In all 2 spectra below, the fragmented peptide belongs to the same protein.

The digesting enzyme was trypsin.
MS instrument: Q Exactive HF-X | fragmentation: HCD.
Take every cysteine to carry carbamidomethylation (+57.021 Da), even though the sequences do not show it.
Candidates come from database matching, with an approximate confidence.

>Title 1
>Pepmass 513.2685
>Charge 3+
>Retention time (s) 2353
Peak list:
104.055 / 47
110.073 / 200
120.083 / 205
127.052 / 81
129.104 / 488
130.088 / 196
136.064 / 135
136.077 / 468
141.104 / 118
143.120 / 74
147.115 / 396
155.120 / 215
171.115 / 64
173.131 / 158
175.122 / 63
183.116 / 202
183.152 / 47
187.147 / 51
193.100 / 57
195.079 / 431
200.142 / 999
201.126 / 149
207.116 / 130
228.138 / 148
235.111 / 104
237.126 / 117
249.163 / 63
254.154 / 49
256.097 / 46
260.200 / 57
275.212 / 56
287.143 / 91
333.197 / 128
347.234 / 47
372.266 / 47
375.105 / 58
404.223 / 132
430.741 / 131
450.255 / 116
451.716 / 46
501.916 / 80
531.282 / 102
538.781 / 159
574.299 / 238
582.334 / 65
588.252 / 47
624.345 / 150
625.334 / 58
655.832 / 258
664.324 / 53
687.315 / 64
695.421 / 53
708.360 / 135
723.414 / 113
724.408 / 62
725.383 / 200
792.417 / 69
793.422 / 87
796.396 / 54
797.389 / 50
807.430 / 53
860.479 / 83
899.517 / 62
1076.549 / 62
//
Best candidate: NIYASEHVYNSIK (0.99)
Assignments: y1 +K at 147.115 | y2 +I at 260.200 | y3 +S at 347.234 | y5 +YN at 624.345 | y6 +V at 723.414 | y7 +H at 860.479 | y7^2+ at 430.741 | y9 +SE at 1076.549 | y9^2+ at 538.781 | y10^2+ +A at 574.299 | y11^2+ +Y at 655.832 | b2 +NI at 228.138 | y1-H2O at 129.104 | y1-NH3 at 130.088 | a2 at 200.142 | int(SI-CO) at 173.131 | int(SI-H2O) at 183.116 | int(SI) at 201.126 | int(YA-CO) at 207.116 | int(YA) at 235.111 | H immonium at 110.073 | Y immonium at 136.077

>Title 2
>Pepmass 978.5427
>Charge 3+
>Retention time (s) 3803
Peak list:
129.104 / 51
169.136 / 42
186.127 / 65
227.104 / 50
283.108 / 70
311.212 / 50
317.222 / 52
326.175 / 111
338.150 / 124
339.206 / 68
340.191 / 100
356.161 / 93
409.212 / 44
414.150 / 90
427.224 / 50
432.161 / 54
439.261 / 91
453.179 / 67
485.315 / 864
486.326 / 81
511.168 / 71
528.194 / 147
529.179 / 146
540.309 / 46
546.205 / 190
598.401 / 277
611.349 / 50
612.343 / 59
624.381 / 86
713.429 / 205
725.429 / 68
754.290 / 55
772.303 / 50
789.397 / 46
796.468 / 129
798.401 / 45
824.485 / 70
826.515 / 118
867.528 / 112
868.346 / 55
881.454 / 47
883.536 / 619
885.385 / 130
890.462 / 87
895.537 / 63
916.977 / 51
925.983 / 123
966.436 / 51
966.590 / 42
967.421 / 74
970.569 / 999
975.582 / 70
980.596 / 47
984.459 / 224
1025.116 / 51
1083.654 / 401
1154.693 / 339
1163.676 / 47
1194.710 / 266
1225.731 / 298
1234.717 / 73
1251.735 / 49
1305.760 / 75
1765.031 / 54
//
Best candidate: EGGGMNPELVGKPVETLAAISGLDIPAGIK (0.99)
Assignments: y3 +GIK at 317.222 | y5 +PA at 485.315 | y6 +I at 598.401 | y7 +D at 713.429 | y8 +L at 826.515 | y9 +G at 883.536 | y10 +S at 970.569 | y11 +I at 1083.654 | y12 +A at 1154.693 | y13 +A at 1225.731 | y18 at 1765.031 | y20^2+ +GK at 975.582 | y21^2+ +V at 1025.116 | y24^2+ +PEL at 1194.710 | y25^2+ +N at 1251.735 | b5 at 432.161 | b6 +N at 546.205 | b8 +PE at 772.303 | b9 +L at 885.385 | b10 +V at 984.459 | b16^2+ at 798.401 | b18^2+ +LA at 890.462 | b19^2+ +A at 925.983 | y1-H2O at 129.104 | b4-H2O at 283.108 | b5-H2O at 414.150 | b6-H2O at 528.194 | b6-NH3 at 529.179 | b8-H2O at 754.290 | b16-H2O^2+ at 789.397 | b18-H2O^2+ at 881.454 | b19-H2O^2+ at 916.977 | int(GK) at 186.127 | int(PE) at 227.104 | int(PVE) at 326.175 | int(IPAG) at 339.206 | int(PEL) at 340.191 | int(PVET) at 427.224 | int(PELV) at 439.261 | int(PVETL) at 540.309 | int(PVETLA) at 611.349 | int(PELVGK) at 624.381

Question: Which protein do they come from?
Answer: Acetaldehyde dehydrogenase (BTBSAS_20015, A0A1D2LUF8, Brochothrix thermosphacta).

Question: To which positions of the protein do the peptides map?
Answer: NIYASEHVYNSIK (71-83), EGGGMNPELVGKPVETLAAISGLDIPAGIK (291-320).

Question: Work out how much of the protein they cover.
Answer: Covered residues: 43/446 (10%).